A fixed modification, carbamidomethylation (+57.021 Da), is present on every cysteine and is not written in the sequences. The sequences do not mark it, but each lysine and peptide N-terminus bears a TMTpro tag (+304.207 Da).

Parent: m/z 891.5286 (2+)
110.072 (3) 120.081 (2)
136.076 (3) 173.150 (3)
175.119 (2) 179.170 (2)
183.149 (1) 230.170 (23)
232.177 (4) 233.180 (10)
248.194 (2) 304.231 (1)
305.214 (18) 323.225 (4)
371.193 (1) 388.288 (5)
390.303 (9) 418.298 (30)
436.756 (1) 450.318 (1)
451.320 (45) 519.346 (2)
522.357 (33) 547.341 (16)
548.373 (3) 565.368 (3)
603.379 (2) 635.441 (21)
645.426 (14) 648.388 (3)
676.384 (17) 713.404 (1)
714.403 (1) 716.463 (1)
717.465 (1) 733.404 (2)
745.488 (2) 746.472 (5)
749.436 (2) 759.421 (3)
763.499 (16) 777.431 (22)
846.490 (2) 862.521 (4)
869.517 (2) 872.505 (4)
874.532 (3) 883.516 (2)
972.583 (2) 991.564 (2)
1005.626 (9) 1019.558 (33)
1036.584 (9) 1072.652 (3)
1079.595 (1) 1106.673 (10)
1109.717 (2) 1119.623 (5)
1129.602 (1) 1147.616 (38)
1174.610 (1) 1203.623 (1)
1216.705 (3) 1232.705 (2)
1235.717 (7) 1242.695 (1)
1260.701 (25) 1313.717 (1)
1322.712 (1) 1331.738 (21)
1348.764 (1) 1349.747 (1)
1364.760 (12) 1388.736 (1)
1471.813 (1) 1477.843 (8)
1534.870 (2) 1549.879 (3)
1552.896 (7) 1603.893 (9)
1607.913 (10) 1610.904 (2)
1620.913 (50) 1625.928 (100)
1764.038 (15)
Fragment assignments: tag ion at 305.214; internal LEQ at 371.193; a1 at 390.303; b1 at 418.298; y1 at 451.320; a2 at 519.346; y2 at 522.357; b2 at 547.341; y3 at 635.441; a3 at 648.388; b3 at 676.384; y4-H2O at 745.488; y4-NH3 at 746.472; a4 at 749.436; b4-H2O at 759.421; y4 at 763.499; b4 at 777.431; b5-H2O at 872.505; y5-H2O at 874.532; a6 at 991.564; y6 at 1005.626; b6 at 1019.558; y7 at 1106.673; a7 at 1119.623; b7-H2O at 1129.602; b7 at 1147.616; a8 at 1232.705; y8 at 1235.717; b8-H2O at 1242.695; b8 at 1260.701; b9-H2O at 1313.717; b9 at 1331.738; y9 at 1364.760
Putative peptide: LEETLEQLAK
Assignment confidence: 0.50
Competing matches: LEETIEQLAK (0.50)
I/L variants: identical fragment masses.
Measured neutral mass: 1781.043 Da

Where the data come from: This sample is of Python bivittatus origin. Sample details: material: heart ventricle tissue; mixed: pooled feeding timepoints (TMT multiplex). The peptides result from digestion with trypsin. Mass spectrometer used: Q Exactive HF-X. Note that fragments of known charge are reported as if singly charged.